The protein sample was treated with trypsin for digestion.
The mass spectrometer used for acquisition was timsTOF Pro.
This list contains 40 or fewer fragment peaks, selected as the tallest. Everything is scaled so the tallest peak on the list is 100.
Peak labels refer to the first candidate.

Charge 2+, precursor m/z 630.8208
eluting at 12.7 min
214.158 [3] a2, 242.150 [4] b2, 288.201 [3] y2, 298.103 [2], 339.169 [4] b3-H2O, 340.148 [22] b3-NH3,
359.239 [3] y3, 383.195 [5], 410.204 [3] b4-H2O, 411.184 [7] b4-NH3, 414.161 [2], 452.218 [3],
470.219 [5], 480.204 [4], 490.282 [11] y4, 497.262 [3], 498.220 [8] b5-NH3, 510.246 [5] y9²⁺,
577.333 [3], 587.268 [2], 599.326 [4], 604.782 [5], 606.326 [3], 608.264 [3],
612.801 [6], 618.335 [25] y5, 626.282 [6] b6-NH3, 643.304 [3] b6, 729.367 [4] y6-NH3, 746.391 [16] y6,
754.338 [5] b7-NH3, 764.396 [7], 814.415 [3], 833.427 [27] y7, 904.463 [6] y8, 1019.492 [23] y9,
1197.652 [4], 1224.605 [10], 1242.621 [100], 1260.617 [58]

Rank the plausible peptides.
QLDASQQMALR
P(correct): 99%

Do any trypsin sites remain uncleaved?
None.